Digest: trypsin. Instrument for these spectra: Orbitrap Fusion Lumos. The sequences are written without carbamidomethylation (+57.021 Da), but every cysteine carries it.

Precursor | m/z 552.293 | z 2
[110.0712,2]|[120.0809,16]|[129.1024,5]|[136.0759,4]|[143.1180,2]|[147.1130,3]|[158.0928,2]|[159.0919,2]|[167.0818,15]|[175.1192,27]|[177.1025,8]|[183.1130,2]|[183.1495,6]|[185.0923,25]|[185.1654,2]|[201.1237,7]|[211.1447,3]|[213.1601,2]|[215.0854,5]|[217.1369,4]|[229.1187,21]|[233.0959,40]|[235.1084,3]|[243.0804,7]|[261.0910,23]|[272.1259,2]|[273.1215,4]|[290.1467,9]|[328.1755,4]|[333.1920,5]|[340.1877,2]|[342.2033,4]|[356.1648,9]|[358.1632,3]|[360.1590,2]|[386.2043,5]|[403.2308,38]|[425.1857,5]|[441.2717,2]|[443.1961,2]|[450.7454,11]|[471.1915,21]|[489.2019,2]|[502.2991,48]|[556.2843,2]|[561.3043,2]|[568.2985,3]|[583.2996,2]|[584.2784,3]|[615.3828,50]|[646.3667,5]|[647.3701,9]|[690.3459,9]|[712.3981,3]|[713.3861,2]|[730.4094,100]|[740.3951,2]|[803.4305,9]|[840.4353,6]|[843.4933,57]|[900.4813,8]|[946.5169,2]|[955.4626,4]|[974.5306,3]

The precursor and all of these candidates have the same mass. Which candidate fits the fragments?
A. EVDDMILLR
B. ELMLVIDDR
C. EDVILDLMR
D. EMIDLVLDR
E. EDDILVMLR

D
Match counts for b and y ions: 3 for A, 4 for B, 2 for C, 10 for D and 2 for E.

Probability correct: 99%
Peak assignments: 158.0928 (y1-NH3), 175.1192 (y1), 185.1654 (internal LV-CO), 201.1237 (internal ID-CO), 213.1601 (internal LV), 229.1187 (internal ID), 233.0959 (a2), 243.0804 (b2-H2O), 261.0910 (b2), 273.1215 (y2-NH3), 290.1467 (y2), 342.2033 (internal IDL), 356.1648 (b3-H2O), 360.1590 (internal MID), 386.2043 (y3-NH3), 403.2308 (y3), 441.2717 (internal IDLV), 471.1915 (b4-H2O), 489.2019 (b4), 502.2991 (y4), 584.2784 (b5-H2O), 615.3828 (y5), 712.3981 (y6-H2O), 713.3861 (y6-NH3), 730.4094 (y6), 843.4933 (y7), 974.5306 (y8)